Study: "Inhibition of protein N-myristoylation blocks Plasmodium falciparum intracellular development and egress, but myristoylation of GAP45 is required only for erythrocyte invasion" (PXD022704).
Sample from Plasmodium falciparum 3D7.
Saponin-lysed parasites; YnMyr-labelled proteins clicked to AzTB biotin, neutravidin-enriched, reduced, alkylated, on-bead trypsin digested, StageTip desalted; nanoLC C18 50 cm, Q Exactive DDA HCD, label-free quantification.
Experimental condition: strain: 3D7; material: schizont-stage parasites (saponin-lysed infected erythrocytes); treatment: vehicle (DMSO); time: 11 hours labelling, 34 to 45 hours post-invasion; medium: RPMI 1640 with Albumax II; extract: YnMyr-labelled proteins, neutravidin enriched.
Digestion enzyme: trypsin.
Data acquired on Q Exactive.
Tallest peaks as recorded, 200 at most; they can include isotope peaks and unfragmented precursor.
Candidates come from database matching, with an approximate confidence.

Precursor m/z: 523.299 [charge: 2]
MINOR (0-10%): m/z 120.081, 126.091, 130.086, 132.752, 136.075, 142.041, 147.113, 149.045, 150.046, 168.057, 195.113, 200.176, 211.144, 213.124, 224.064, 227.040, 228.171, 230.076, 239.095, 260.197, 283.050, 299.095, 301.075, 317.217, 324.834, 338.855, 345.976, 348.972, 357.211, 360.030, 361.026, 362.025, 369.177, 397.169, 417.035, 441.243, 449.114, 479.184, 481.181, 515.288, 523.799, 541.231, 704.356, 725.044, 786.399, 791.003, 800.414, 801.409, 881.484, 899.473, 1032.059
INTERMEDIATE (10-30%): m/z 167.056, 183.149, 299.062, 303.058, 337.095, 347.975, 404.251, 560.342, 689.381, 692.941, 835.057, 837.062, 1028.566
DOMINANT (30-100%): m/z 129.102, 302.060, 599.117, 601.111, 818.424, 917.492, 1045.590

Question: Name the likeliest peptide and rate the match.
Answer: KVEEGVSGLK
Match confidence: very high, 99%

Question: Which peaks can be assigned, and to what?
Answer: y(1) 147.11; y(2) 260.20; y(3) 317.22; y(4) 404.25; y(6) 560.34; y(7) 689.38; y(8) 818.42; y(9) 917.49; b(2) 228.17; b(3) 357.21; b(8) 786.40; b(9) 899.47; y(1)-H2O 129.10; y(1)-NH3 130.09; y(8)-H2O 800.41; b(2)-NH3 211.14; b(9)-H2O 881.48; b(9)-H2O(2+) 441.24; a(2) 200.18; precursor 1045.59

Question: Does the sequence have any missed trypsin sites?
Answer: Cleavage did not occur after K1; the total is 1.

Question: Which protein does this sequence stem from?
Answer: Circumsporozoite protein (PF3D7_0220000, O96275), residues 1371 to 1380.

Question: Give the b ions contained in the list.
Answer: b2, b3, b8 and b9.